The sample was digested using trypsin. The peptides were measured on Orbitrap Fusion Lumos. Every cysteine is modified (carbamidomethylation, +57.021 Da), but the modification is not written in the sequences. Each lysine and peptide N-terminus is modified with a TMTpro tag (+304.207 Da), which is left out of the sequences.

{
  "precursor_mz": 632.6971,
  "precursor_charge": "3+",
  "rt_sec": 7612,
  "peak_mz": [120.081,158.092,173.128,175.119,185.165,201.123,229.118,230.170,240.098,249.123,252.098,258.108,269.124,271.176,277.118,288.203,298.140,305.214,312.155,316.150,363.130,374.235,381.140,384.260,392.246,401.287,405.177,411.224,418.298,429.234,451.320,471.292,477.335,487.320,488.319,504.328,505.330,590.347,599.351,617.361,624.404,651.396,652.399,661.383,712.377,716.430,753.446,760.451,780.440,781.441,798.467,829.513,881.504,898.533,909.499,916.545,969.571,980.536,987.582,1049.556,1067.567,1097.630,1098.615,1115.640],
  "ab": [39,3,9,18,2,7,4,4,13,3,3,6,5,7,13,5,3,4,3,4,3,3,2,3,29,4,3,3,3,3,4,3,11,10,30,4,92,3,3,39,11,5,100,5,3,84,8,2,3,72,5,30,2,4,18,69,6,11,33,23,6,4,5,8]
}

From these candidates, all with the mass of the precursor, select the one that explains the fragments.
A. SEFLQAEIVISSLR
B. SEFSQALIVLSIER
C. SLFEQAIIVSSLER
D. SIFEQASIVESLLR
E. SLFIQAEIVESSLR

Choice D, SIFEQASIVESLLR. Matches (b and y ions) = 9 for A, 6 for B, 10 for C, 17 for D and 5 for E.

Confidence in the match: high, 99%
Matched peaks:
120.081,imm F
158.092,y(1)-NH3
173.128,int(SI-CO)
175.119,y(1)
201.123,int(SI)
229.118,int(VE)
240.098,int(EQ-H2O)
249.123,int(FE-CO)
258.108,int(EQ)
271.176,y(2)-NH3
277.118,int(FE)
288.203,y(2)
298.140,int(VES-H2O)
305.214,cleaved tag
316.150,int(VES)
384.260,y(3)-NH3
392.246,b(1)
401.287,y(3)
405.177,int(FEQ)
429.234,int(SIVE)
471.292,y(4)-NH3
477.335,a(2)
487.320,b(2)-H2O
488.319,y(4)
505.330,b(2)
599.351,y(5)-H2O
617.361,y(5)
624.404,a(3)
652.399,b(3)
716.430,y(6)
753.446,a(4)
781.441,b(4)
829.513,y(7)
881.504,a(5)
898.533,y(8)-H2O
909.499,b(5)
916.545,y(8)
969.571,y(9)-H2O
980.536,b(6)
987.582,y(9)
1049.556,b(7)-H2O
1067.567,b(7)
1097.630,y(10)-H2O
1098.615,y(10)-NH3
1115.640,y(10)